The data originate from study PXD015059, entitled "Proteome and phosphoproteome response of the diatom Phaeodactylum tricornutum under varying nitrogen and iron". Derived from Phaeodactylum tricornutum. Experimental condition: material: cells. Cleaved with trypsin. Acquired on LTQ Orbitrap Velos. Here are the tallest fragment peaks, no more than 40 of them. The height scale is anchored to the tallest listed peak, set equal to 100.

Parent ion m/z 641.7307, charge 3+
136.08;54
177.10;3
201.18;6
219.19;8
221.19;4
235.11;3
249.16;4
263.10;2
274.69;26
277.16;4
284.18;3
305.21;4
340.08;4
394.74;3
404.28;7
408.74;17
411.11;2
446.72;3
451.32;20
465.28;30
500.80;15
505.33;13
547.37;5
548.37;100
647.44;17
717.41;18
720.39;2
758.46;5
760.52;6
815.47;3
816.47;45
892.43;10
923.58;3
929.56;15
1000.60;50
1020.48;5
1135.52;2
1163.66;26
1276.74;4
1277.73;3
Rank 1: [+304.2054]-VTPDVLAYIVPK[+304.2054] (prob. 0.99)
Modified residues: an iTRAQ 8-plex tag on the N-terminus and an iTRAQ 8-plex tag on K12; Intensity explained: 76%; Organism: Phaeodactylum tricornutum; Observed mass: 1922.170 Da
Fragment ions:
136.08;54 [imm. Y]
177.10;3 [none]
201.18;6 [none]
219.19;8 [none]
221.19;4 [none]
235.11;3 [int AY]
249.16;4 [int YI-CO]
263.10;2 [none]
274.69;26 [y2++]
277.16;4 [int YI]
284.18;3 [none]
305.21;4 [cleaved tag]
340.08;4 [none]
394.74;3 [none]
404.28;7 [b1]
408.74;17 [none]
411.11;2 [none]
446.72;3 [none]
451.32;20 [y1]
465.28;30 [none]
500.80;15 [none]
505.33;13 [b2]
547.37;5 [none]
548.37;100 [y2]
647.44;17 [y3]
717.41;18 [b4]
720.39;2 [none]
758.46;5 [none]
760.52;6 [y4]
815.47;3 [none]
816.47;45 [b5]
892.43;10 [none]
923.58;3 [y5]
929.56;15 [b6]
1000.60;50 [b7]
1020.48;5 [none]
1135.52;2 [none]
1163.66;26 [b8]
1276.74;4 [b9]
1277.73;3 [none]